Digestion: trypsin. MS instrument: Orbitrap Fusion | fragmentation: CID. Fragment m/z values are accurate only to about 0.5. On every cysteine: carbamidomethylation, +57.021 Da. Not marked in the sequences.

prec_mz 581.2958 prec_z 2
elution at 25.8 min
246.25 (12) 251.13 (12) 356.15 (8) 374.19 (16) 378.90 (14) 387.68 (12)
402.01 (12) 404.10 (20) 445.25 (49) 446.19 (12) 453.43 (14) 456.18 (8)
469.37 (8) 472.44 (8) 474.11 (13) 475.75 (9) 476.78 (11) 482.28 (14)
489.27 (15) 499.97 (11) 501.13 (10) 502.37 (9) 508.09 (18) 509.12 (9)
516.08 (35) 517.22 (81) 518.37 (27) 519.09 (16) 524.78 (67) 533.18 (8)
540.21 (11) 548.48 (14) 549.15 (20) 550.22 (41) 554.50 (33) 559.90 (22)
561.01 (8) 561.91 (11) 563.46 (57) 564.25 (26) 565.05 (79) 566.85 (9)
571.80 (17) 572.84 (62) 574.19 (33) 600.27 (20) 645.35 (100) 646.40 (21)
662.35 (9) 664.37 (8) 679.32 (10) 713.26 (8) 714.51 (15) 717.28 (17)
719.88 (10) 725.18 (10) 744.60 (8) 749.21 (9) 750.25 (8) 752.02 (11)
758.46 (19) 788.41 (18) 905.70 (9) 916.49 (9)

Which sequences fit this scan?
  GAQM[+15.9949]IAEAQAR (confidence 99%)

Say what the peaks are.
m/z 645.35: y6
m/z 517.22: b5
m/z 445.25: y4
m/z 574.19: y5
m/z 518.37: b5 iso1
m/z 646.40: y6 iso1
m/z 404.10: b4
m/z 758.46: y7
m/z 788.41: b8
m/z 717.28: b7
m/z 374.19: y3
m/z 453.43: y8++
m/z 446.19: y4 iso1
m/z 246.25: y2
m/z 916.49: b9
m/z 356.15: y3-H2O